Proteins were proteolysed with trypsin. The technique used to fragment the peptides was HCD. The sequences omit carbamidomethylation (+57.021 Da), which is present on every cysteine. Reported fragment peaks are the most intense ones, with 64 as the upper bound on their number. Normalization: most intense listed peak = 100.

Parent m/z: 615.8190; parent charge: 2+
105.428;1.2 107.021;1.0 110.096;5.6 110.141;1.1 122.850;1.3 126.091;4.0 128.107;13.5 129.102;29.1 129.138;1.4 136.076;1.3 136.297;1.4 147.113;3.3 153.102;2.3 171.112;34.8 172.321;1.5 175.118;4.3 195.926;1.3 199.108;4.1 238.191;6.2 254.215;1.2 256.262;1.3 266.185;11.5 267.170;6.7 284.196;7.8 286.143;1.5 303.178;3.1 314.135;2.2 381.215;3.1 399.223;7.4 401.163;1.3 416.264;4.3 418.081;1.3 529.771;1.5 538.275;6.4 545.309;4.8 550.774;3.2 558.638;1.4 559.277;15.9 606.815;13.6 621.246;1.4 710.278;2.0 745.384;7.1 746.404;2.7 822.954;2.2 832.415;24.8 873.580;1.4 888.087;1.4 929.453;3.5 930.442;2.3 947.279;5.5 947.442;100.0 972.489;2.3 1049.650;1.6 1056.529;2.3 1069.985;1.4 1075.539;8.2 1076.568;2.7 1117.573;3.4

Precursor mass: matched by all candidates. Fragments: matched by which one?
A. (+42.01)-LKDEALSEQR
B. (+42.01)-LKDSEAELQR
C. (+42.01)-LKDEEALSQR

B: (+42.01)-LKDSEAELQR.

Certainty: 0.99
Matched peaks:
947.442  y8
832.415  y7
606.815  parent-H2O 2+
128.107  a1
266.185  b2-H2O
1075.539  y9
284.196  b2
399.223  b3
745.384  y6
267.170  b2-NH3
538.275  y9 2+
545.309  y4
416.264  y3
175.118  y1
303.178  y2
381.215  b3-H2O
1056.529  b9